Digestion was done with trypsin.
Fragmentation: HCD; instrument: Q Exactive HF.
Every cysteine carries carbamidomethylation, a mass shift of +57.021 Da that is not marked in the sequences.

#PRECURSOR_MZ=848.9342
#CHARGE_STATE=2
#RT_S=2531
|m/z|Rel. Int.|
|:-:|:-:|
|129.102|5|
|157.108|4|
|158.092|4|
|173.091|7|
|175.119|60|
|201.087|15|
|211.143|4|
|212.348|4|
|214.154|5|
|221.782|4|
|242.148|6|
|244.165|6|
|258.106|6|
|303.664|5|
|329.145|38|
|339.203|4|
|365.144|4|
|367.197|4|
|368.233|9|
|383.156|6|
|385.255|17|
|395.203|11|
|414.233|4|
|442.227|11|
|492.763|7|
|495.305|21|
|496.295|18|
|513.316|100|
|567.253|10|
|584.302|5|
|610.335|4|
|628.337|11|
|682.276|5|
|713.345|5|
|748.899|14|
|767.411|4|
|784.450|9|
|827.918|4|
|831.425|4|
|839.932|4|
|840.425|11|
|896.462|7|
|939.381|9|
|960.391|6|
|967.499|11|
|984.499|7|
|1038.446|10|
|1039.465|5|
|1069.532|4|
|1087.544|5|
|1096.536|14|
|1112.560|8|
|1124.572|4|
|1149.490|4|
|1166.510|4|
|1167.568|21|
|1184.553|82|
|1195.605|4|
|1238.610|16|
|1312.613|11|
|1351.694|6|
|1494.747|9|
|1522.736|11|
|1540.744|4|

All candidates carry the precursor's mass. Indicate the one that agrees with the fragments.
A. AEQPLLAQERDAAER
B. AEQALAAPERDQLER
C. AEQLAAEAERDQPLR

AEQLAAEAERDQPLR (C). Count of matched b and y ions: 5 for A, 6 for B and 16 for C.

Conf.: 99%
What each peak is: 157.108 = y1-H2O | 158.092 = y1-NH3 | 173.091 = a2 | 175.119 = y1 | 201.087 = b2 | 211.143 = internal PL | 214.154 = internal QL-CO | 242.148 = internal QL | 258.106 = internal EQ | 329.145 = b3 | 339.203 = internal QPL | 368.233 = y3-NH3 | 385.255 = y3 | 414.233 = a4 | 442.227 = b4 | 492.763 = y8++ | 495.305 = y4-H2O | 513.316 = y4 | 584.302 = b6 | 610.335 = y5-H2O | 628.337 = y5 | 713.345 = b7 | 748.899 = y13++ | 767.411 = y6-NH3 | 784.450 = y6 | 839.932 = precursor-H2O++ | 840.425 = precursor-NH3++ | 896.462 = y7-NH3 | 967.499 = y8-NH3 | 1069.532 = b10 | 1096.536 = y9-NH3 | 1167.568 = y10-NH3 | 1184.553 = b11 | 1238.610 = y11-NH3 | 1312.613 = b12 | 1351.694 = y12-NH3 | 1494.747 = a14 | 1522.736 = b14